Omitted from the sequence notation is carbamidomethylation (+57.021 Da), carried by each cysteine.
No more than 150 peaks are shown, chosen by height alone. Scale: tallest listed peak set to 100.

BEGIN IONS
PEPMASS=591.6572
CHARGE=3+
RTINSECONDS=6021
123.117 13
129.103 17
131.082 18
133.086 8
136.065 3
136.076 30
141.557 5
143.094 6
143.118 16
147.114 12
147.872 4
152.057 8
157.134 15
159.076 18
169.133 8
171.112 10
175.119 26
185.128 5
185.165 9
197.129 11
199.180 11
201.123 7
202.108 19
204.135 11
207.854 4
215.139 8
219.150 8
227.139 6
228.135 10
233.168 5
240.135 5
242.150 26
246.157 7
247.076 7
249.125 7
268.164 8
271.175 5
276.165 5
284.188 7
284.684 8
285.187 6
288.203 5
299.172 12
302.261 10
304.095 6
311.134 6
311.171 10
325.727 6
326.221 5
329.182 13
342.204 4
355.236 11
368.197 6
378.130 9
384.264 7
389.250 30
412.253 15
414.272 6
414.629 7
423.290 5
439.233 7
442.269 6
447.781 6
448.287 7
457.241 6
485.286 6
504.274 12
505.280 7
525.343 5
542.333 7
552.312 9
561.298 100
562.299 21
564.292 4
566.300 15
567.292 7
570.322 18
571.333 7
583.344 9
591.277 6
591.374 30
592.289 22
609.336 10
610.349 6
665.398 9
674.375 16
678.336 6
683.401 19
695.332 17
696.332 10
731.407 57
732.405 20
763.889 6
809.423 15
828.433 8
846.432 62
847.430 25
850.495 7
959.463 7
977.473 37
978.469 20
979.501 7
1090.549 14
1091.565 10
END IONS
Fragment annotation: y1 175.119; y2 288.203; y3 389.250; y4 504.274; y5 561.298; y6 674.375; y7 731.407; y8 846.432; y9 977.473; y10 1090.549; b2 159.076; b4 329.182; b5 442.269; b7 570.322; b8 683.401; y2-NH3 271.175; y9-H2O 959.463; b4-H2O 311.171; b7-H2O 552.312; b8-H2O 665.398; a2 131.082; a5 414.272; internal IG-CO 143.118; internal AI-CO 157.134; internal IG 171.112; internal AI 185.128; internal TI-H2O 197.129; internal TI 215.139; internal GIG 228.135; internal AIG 242.150; internal MD 247.076; internal GIGA 299.172; internal MDG 304.095; internal AIGI 355.236; y4+i 505.280; y5+i 562.299; y7+i 732.405; y8+i 847.430; y9+i 978.469
Candidates:
* SAIGIGALLMDGLGDTIR (prob. 99%)
Modified residues: none
Elemental formula: C76H133N21O25S
Share of listed intensity explained: 56%
Source protein: 4-hydroxy-3-methylbut-2-en-1-yl diphosphate synthase (ferredoxin), chloroplastic (HDS, D7FRY5)
Protein positions: 271-288
Organism: Ectocarpus siliculosus
Measured neutral mass: 1771.950 Da

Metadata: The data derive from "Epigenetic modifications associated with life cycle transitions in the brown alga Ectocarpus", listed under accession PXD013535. The sample was taken from Ectocarpus siliculosus. The sample: strain: Ec32; material: histones from isolated nuclei; extract: acid-extracted histones, SDS-PAGE gel band, protease digest. The protein sample was treated with trypsin for digestion. Instrument: Q Exactive HF-X (fragmentation by HCD).